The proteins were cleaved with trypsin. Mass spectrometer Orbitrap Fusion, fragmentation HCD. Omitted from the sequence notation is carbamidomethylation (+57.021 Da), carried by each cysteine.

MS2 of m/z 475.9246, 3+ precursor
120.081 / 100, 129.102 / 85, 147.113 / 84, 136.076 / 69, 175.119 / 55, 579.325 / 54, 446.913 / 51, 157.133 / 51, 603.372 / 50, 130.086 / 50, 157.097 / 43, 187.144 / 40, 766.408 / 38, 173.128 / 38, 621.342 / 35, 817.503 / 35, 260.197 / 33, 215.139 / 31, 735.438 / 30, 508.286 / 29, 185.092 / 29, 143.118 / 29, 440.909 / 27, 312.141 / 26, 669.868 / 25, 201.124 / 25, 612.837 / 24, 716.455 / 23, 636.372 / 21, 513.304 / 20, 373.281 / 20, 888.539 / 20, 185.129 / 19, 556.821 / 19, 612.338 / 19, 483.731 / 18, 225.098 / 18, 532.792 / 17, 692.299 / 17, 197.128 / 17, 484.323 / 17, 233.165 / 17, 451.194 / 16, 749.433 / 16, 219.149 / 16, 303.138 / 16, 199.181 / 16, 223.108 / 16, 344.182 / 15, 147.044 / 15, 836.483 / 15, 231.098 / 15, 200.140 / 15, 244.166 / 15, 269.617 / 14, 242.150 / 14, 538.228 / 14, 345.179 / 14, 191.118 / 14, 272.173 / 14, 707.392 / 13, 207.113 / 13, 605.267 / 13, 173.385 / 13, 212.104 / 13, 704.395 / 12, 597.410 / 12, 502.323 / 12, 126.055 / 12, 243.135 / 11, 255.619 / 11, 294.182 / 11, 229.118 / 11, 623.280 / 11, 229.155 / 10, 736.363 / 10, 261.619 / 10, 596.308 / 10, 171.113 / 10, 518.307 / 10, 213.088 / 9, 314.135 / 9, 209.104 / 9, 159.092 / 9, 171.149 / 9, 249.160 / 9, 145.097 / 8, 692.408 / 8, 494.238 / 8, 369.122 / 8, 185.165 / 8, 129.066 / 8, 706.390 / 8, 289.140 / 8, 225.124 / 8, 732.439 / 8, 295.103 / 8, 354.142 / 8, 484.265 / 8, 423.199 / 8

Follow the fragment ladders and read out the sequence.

The 3+ precursor ion, m/z 475.9246, has neutral mass 1424.752 Da.

y ladder as read from the C-terminus, with water plus a proton (19.018) as the base:
y1 147.113: +128.095 = K
y2 260.197: +113.084 = L/I
y3 373.281: +113.084 = L/I
y4 502.323: +129.042 = E
y5 603.372: +101.049 = T
y6 716.455: +113.083 = L/I
y7 817.503: +101.048 = T
y8 888.539: +71.036 = A
Delta mass, final y ion to intact peptide (MH+): 537.22 = a gap, left open

b ladder as read from the N-terminus, with a proton (1.007) as the base:
b2 185.092: +184.085 = a mass that would fit P + S
b3 314.135: +129.043 = E
b5 538.228: +224.093 = a mass that would fit H + S

Putting the steps together: {184.085}E{224.093}ATLTELLK. This is not a full sequence. Any L could be I.

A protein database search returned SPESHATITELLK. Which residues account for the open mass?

- SP: calculated 184.085, observed 184.085
- SH: calculated 224.091, observed 224.093
Calculated mass 1424.751 Da; observed 1424.752 Da.

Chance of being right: 99%
What each peak is: y1-H2O 129.102, y1-NH3 130.086, y1 147.113, a2 157.097, b2 185.092, y3²⁺ 187.144, y2 260.197, b5²⁺ 269.617, b3 314.135, int ITE 344.182, int ESH 354.142, y3 373.281, y12³⁺ 446.913, int PESH 451.194, y4 502.323, y9²⁺ 513.304, b5 538.228, y10²⁺ 556.821, y5 603.372, y11-H2O²⁺ 612.338, y11-H2O²⁺ M+1 612.837, y11²⁺ 621.342, int PESHAT 623.280, y12²⁺ 669.868, b7-H2O 692.299, y6 716.455, y7 817.503, y8 888.539